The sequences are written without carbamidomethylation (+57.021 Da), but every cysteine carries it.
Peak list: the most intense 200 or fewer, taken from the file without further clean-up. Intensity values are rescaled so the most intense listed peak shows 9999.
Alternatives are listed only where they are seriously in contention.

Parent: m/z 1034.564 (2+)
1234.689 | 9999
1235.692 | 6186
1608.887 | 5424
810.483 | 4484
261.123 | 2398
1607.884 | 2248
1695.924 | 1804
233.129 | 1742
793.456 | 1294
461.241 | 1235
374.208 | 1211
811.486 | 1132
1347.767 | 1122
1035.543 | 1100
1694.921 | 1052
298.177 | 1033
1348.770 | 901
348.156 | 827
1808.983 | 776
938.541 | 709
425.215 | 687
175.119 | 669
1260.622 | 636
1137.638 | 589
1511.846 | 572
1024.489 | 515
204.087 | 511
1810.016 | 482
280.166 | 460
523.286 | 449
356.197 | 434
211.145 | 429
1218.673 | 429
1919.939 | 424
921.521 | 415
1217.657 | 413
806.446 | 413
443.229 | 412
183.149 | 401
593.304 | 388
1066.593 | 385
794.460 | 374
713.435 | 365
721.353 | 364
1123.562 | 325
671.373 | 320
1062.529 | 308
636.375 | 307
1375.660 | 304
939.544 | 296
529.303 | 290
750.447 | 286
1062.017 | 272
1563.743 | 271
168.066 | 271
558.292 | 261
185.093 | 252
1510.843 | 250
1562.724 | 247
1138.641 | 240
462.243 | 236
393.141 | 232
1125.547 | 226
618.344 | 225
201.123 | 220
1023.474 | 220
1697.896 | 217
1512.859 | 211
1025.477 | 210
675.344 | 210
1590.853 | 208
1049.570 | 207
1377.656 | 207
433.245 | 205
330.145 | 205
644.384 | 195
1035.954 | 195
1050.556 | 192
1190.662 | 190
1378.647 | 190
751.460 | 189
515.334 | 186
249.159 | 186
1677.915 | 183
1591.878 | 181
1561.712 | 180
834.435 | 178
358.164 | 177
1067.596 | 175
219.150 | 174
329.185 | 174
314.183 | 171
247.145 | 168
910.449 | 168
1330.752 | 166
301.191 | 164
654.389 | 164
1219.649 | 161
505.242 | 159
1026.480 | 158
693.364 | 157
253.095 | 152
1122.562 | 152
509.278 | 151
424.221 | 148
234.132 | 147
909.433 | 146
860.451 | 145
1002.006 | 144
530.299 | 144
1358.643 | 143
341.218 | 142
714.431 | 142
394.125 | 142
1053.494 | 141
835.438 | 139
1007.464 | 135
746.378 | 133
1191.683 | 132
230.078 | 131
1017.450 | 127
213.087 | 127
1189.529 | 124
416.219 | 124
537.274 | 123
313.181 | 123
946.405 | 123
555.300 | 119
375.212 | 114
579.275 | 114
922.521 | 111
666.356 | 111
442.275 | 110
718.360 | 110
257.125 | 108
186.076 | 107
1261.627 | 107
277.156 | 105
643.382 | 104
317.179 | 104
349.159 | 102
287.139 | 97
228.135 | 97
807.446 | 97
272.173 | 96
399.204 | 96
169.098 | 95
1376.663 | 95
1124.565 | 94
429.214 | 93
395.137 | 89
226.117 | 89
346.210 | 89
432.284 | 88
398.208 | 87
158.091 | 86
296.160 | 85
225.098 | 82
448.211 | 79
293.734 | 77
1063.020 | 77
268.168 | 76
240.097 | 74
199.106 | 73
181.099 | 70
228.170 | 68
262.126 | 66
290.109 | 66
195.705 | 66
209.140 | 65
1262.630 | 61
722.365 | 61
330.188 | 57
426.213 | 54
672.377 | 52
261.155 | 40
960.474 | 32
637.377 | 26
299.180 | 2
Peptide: YPISPYLPAQQPPTGAVLR
Confidence: 0.99
Formula: C97H150N24O26
Source protein: B30.2/SPRY domain-containing protein (g.28155, A0A1B6ES13)
Position in protein: 255-273
Measured neutral mass: 2067.113 Da
Order taken from the database: Y1-P2, P13-T14, G15-L18
Ion assignments: 175.119 y1, 515.334 y5, 713.435 y7, 810.483 y8, 938.541 y9, 1066.593 y10, 1137.638 y11, 1234.689 y12, 1347.767 y13, 1510.843 y14, 1607.884 y15, 1694.921 y16, 261.123 b2, 374.208 b3, 461.241 b4, 558.292 b5, 721.353 b6, 834.435 b7, 158.091 y1-NH3, 793.456 y8-NH3, 921.521 y9-NH3, 1049.570 y10-NH3, 1217.657 y12-NH3, 1330.752 y13-NH3, 1590.853 y15-NH3, 1677.915 y16-NH3, 356.197 b3-H2O, 443.229 b4-H2O, 233.129 a2, 346.210 a3, 433.245 a4, 530.299 a5, 693.364 a6, 806.446 a7, 169.098 int. PA, 183.149 int. PI-CO, 185.093 int. SP, 199.106 int. PT, 201.123 int. IS, 211.145 int. PI, 226.117 int. QP, 228.135 int. GAV, 249.159 int. YL-CO, 257.125 int. QQ, 277.156 int. YL, 280.166 int. PIS-H2O, 296.160 int. PPT, 298.177 int. PIS, 329.185 int. TGAV, 330.145 int. SPY-H2O, 341.218 int. GAVL, 348.156 int. SPY, 424.221 int. QPPT, 425.215 int. PAQQ, 523.286 int. PPTGAV, 671.373 int. PISPYL, 234.132 a2 isotope, 262.126 b2 isotope, 299.180 int. PIS isotope, 330.188 int. TGAV isotope, 349.159 int. SPY isotope, 375.212 b3 isotope, 462.243 b4 isotope, 672.377 int. PISPYL isotope, 794.460 y8-NH3 isotope, 807.446 a7 isotope, 811.486 y8 isotope, 835.438 b7 isotope, 922.521 y9-NH3 isotope, 939.544 y9 isotope, 1067.596 y10 isotope, 1138.641 y11 isotope, 1235.692 y12 isotope, 1348.770 y13 isotope, 1695.924 y16 isotope

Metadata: Recorded for this sample: organism: Cuerna striata; material: spermatostyles (pooled from several males); extract: SDS-PAGE gel slice, in-gel tryptic digest; fraction: gel slice 2. Proteins were proteolysed with trypsin. Instrument = Orbitrap Fusion Lumos.